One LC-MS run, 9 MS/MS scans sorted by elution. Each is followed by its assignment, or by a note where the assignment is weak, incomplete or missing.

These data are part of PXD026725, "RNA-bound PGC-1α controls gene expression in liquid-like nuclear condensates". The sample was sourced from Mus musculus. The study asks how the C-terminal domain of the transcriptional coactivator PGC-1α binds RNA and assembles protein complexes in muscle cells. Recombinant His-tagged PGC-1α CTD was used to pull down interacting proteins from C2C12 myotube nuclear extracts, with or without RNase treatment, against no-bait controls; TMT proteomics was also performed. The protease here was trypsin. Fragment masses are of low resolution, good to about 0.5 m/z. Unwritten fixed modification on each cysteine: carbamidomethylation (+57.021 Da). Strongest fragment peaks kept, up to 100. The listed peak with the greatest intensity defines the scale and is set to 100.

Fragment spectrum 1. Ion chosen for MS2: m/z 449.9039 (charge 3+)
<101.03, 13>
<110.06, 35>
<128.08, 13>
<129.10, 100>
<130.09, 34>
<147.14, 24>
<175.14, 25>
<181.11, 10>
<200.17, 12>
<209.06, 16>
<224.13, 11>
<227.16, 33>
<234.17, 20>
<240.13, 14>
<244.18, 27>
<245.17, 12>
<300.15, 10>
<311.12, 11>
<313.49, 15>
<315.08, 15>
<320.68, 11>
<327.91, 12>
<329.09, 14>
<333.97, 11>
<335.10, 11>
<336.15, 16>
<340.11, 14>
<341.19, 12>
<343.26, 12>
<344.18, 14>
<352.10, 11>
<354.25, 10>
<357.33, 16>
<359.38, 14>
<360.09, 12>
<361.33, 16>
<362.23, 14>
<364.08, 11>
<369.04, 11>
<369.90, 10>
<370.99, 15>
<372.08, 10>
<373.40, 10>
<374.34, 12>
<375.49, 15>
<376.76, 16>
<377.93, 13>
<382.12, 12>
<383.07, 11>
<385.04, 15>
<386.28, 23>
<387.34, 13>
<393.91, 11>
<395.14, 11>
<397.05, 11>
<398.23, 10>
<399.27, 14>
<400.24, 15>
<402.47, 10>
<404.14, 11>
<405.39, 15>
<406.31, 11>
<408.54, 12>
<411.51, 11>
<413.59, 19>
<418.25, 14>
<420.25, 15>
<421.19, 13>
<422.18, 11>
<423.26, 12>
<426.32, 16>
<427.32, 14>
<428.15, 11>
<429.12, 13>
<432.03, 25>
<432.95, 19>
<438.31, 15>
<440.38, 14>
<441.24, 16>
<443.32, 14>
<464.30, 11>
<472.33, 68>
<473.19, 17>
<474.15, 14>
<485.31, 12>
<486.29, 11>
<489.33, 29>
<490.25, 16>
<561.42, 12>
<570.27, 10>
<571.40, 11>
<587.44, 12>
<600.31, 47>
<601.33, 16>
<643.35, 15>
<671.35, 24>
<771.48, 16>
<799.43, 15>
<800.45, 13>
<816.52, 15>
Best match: unknown

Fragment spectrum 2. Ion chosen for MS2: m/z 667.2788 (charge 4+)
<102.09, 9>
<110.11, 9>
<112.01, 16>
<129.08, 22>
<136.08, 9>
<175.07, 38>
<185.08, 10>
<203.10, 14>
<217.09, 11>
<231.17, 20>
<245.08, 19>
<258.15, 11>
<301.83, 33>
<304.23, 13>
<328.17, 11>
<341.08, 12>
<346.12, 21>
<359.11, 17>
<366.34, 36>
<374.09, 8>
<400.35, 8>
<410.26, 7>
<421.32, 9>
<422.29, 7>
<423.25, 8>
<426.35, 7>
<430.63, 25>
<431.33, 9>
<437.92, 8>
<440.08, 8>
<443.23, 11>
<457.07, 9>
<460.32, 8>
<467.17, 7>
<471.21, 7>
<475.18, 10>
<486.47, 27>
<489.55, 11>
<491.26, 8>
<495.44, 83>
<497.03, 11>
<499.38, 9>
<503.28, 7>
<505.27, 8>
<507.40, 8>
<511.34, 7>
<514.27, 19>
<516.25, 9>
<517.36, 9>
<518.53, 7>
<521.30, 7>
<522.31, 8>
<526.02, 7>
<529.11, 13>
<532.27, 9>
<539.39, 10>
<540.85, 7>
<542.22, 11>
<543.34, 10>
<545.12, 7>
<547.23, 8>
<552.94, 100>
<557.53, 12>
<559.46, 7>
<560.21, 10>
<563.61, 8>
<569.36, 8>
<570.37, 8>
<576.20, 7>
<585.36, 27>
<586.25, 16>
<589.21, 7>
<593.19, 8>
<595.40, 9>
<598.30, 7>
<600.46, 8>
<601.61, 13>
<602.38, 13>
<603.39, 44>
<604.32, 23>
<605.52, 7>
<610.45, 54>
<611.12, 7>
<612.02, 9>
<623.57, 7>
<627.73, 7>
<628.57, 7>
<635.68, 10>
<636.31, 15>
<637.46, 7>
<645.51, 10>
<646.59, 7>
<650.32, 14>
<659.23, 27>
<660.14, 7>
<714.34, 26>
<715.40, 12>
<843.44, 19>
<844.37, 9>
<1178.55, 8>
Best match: unassigned

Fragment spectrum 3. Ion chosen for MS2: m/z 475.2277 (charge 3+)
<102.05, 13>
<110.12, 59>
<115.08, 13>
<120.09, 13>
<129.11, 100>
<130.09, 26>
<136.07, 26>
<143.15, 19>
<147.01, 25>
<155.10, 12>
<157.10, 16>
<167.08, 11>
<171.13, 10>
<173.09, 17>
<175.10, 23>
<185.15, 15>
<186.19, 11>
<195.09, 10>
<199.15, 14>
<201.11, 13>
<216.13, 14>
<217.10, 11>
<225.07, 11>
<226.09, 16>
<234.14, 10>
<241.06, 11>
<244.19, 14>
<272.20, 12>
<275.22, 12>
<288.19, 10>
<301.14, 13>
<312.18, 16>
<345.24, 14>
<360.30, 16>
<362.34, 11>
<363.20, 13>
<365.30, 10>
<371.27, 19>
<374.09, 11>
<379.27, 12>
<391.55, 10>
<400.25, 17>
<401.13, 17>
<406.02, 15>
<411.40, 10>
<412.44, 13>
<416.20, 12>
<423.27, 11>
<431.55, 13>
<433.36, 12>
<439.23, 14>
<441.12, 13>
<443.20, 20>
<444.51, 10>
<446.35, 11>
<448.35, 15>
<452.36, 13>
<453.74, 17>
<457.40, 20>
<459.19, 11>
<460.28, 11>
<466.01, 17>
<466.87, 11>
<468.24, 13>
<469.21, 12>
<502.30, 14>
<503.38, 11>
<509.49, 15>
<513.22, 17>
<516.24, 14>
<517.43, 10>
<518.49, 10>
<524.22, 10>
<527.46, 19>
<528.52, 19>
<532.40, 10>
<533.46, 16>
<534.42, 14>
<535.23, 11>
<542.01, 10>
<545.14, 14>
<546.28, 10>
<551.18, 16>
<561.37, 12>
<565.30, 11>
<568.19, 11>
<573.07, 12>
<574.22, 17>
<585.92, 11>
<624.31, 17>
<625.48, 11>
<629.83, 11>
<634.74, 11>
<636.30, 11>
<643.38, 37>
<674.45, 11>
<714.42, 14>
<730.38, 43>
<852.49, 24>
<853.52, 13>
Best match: unidentified

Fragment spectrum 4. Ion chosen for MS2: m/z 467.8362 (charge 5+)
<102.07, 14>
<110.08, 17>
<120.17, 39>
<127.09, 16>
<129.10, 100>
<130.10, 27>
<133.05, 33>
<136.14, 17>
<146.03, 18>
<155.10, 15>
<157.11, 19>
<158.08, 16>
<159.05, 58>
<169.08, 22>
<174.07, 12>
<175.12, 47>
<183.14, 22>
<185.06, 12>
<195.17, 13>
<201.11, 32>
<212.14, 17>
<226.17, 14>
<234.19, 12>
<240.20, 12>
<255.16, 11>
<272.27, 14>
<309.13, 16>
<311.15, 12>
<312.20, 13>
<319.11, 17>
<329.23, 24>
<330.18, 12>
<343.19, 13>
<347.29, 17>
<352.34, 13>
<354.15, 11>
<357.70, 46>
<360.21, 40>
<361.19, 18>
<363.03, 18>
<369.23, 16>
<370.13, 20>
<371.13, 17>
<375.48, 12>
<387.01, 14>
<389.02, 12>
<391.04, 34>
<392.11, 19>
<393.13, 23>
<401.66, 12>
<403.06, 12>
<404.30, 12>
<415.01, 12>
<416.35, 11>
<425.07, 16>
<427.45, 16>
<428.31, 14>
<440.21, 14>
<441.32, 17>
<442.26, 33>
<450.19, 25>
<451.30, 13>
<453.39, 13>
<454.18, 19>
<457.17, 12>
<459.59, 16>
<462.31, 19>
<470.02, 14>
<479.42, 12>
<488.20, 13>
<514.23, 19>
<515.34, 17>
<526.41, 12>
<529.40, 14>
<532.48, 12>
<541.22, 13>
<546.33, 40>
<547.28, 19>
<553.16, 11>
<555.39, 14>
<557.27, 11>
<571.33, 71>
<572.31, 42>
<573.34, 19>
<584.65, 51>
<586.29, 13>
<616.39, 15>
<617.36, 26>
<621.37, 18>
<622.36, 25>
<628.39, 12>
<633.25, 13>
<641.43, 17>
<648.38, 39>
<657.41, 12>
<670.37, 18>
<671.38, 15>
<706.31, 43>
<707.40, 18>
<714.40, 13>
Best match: no peptide assigned

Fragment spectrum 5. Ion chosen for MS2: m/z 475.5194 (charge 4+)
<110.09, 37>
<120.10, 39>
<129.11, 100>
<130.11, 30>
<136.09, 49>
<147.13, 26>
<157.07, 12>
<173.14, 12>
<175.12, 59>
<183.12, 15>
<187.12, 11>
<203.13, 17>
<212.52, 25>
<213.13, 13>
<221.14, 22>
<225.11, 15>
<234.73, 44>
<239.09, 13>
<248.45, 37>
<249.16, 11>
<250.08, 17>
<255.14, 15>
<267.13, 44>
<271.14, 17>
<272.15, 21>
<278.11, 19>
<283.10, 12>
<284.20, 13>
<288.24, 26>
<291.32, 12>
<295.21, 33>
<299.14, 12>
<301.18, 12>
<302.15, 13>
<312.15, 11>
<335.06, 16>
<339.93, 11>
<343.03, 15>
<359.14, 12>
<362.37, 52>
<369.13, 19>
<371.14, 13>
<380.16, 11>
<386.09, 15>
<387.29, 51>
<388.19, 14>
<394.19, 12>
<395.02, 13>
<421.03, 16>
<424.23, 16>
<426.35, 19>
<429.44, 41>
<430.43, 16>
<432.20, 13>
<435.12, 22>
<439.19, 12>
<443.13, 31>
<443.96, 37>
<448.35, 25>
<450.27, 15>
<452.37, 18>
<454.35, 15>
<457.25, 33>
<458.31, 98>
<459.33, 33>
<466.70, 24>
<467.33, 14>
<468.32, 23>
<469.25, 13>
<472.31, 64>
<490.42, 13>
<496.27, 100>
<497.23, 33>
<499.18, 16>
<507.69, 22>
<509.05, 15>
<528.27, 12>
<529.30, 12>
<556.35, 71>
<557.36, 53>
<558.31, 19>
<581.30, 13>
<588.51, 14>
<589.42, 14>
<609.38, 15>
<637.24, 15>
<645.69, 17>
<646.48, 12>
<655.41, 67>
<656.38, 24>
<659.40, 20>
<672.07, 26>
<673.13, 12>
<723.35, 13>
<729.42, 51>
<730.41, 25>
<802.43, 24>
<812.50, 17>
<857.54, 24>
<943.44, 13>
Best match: unidentified

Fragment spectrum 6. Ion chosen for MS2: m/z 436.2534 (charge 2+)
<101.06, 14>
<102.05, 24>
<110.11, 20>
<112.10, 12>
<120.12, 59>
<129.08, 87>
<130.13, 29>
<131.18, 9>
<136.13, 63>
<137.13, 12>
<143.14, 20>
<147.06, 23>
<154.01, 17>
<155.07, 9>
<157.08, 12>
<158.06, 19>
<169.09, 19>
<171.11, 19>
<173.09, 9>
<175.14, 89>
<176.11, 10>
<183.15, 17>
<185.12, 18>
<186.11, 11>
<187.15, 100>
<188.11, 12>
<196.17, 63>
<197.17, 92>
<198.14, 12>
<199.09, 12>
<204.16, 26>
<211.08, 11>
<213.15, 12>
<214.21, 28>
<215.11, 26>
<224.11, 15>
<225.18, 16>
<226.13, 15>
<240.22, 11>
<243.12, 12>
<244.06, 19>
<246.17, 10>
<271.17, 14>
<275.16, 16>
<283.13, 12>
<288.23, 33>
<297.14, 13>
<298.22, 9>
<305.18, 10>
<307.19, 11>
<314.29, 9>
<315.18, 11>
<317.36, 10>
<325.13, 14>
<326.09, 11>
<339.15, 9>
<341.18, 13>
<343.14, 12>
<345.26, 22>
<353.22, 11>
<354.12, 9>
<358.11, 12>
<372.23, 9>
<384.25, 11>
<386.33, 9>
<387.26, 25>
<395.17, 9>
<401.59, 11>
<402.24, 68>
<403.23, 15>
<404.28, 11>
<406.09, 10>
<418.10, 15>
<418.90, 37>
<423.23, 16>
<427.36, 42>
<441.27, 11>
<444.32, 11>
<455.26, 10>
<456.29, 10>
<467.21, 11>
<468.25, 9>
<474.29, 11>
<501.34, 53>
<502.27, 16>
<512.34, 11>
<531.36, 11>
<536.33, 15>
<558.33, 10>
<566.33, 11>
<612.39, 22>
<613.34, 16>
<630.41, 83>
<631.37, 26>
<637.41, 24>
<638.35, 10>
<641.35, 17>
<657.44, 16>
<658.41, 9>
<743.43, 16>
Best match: QIENVLR
Match confidence: secure, 98%
Theoretical neutral mass: 870.4923 Da; Mass error: -0.1 ppm; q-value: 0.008; Taxon: Mus musculus
Ion assignments: a1+ = 101.06; y1+ = 175.14; a2+ = 214.21; b2-NH3+ = 225.18; y2-NH3+ = 271.17; y2+ = 288.23; a3+ = 343.14; b3-H2O+ = 353.22; y3+ = 387.26; prec-H2O++ = 427.36; b4-H2O+ = 467.21; y4+ = 501.34; y4+ isotope = 502.27; b5-H2O+ = 566.33; y5+ = 630.41; y5+ isotope = 631.37; y6+ = 743.43

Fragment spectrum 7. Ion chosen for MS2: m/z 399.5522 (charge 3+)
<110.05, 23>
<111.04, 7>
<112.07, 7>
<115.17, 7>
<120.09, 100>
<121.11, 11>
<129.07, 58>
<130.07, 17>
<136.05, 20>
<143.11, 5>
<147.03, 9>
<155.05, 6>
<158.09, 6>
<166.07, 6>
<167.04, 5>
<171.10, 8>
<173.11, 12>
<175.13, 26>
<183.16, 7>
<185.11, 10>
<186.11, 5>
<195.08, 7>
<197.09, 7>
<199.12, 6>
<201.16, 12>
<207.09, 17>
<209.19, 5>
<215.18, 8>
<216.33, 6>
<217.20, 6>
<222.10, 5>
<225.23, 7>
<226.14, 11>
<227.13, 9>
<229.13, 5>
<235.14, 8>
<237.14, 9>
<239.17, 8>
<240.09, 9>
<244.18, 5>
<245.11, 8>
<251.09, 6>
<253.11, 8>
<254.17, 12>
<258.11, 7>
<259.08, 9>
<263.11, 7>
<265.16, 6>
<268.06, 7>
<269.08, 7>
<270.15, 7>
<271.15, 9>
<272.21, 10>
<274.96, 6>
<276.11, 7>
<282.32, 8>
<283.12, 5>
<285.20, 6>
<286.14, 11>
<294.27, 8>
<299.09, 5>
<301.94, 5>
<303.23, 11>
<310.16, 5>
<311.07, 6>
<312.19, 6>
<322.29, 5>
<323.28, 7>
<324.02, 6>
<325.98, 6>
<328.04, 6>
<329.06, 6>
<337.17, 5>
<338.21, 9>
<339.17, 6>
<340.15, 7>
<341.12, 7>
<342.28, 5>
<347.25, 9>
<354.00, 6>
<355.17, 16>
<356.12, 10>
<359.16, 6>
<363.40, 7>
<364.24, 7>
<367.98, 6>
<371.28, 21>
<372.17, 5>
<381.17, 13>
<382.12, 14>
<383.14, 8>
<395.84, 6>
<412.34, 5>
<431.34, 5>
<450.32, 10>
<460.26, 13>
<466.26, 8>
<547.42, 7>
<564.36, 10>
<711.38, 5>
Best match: EKDLFNFKR
Match confidence: probable, 90%
Theoretical neutral mass: 1195.6350 Da; Mass error: -0.2 ppm; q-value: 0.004; Taxon: Mus musculus
Ion assignments: F immonium = 120.09; y1+ = 175.13; b2-H2O+ = 240.09; b2+ = 258.11; y2+ = 303.23; b3-H2O+ = 355.17; y3+ = 450.32; y4+ = 564.36; y5+ = 711.38

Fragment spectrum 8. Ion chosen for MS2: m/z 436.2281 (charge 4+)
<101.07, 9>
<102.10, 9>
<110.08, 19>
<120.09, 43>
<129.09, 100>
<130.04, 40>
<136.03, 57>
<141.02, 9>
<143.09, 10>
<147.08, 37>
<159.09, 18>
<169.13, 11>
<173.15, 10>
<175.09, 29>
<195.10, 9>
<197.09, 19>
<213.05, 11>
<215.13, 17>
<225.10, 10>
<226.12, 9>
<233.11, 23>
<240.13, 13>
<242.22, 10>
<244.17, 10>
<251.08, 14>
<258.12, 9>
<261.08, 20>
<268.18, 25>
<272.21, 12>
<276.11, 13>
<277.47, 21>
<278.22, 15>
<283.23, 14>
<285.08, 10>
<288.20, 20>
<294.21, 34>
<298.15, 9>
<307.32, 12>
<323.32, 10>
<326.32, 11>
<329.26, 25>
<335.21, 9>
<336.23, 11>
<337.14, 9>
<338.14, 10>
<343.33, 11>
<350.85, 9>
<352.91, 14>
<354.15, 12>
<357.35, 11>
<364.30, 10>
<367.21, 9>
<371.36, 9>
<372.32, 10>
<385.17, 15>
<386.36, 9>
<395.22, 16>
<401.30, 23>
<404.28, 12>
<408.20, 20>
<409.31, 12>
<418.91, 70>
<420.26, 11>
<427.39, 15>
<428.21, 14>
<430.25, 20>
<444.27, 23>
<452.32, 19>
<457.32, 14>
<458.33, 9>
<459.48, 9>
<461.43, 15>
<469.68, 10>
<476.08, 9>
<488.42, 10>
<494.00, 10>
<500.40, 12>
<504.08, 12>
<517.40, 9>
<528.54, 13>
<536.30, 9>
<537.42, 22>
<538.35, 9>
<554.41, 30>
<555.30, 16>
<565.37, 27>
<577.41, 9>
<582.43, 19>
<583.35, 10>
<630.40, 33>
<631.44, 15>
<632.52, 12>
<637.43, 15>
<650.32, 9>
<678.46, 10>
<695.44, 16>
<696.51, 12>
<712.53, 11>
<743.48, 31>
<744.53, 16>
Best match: unidentified

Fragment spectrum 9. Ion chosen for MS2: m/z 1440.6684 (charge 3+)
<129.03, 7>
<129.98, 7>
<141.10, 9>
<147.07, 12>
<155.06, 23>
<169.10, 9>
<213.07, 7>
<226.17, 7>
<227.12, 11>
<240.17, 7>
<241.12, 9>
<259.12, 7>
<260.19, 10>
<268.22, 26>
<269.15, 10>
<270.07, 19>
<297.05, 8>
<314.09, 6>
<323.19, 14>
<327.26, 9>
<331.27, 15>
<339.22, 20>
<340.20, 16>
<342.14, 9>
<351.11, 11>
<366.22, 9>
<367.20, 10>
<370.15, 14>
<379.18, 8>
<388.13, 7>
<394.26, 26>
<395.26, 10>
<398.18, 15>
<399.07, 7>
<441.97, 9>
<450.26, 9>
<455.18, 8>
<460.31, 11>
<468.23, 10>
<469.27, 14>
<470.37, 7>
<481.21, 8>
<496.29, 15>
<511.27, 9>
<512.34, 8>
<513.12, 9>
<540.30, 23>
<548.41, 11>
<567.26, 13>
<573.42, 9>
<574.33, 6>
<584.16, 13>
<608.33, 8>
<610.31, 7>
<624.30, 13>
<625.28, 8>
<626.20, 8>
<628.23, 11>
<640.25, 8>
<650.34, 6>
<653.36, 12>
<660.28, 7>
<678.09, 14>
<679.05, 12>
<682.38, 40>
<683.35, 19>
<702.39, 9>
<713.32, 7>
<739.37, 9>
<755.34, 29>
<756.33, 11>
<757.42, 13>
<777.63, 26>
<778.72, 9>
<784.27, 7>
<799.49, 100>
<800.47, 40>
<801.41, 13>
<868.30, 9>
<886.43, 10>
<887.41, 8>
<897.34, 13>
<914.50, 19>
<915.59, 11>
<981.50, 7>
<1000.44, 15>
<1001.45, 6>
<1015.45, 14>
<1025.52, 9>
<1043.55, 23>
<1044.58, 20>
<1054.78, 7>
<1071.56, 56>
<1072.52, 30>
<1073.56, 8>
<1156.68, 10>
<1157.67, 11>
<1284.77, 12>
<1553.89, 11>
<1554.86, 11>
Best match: unknown